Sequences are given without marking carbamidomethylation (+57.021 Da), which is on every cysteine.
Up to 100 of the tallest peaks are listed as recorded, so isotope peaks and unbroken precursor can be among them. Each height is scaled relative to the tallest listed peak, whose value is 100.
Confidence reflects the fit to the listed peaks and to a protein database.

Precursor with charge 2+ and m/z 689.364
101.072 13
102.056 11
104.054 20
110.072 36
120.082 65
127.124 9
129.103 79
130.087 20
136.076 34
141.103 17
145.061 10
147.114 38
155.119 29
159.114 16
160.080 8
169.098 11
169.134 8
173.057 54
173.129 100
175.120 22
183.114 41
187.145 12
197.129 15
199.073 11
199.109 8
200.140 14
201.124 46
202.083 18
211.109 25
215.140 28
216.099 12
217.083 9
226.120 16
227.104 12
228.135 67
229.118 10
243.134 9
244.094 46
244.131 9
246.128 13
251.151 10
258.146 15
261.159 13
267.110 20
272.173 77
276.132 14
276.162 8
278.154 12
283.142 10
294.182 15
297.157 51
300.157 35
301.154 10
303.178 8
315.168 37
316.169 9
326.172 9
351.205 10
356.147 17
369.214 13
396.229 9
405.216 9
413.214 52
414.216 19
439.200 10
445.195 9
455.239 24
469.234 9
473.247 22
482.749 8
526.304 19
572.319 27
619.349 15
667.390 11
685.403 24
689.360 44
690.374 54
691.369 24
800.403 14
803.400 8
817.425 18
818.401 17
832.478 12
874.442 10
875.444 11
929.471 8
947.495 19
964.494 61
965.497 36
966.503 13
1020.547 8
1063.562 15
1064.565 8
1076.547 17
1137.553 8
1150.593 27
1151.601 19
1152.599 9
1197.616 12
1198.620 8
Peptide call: LNSVFQYLHEK
Probability correct: 99%
Close rivals: none
Calculated monoisotopic mass: 1376.7089 Da
Explained intensity: 44%
Bonds covered: 7 of 10
Source protein: Acylglycerone-phosphate reductase (AYR1, A0A1D8PJ12)
Location: 276-286
Protein's organism: Candida albicans
Neutral mass: 1376.713 Da
Matched peaks:
101.072 → Imm-Q
102.056 → Imm-E
110.072 → Imm-H
120.082 → Imm-F
129.103 → y1-H2O
130.087 → y1-NH3
136.076 → Imm-Y
147.114 → y1
200.140 → a2
211.109 → b2-NH3
228.135 → b2
258.146 → y2-H2O
283.142 → int NSV-H2O
297.157 → b3-H2O
301.154 → int NSV
315.168 → b3
316.169 → b3 isotope
396.229 → b4-H2O
405.216 → int QYL
413.214 → y3
414.216 → int YLH
439.200 → int FQY
482.749 → y7++
526.304 → y4
689.360 → precursor++
800.403 → y6-NH3
817.425 → y6
947.495 → b8-H2O
964.494 → y7
965.497 → y7 isotope
966.503 → y7 2nd isotope
1063.562 → y8
1064.565 → y8 isotope
1150.593 → y9
1151.601 → y9 isotope
1152.599 → y9 2nd isotope

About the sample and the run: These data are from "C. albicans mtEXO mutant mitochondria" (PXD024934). Sampled organism(s): Candida albicans. Sample conditions: material: isolated mitochondria; extract: FASP trypsin digest. Peptides were generated by digestion with trypsin. The peptide ions were fragmented by HCD; the mass spectrometer was LTQ Orbitrap Elite.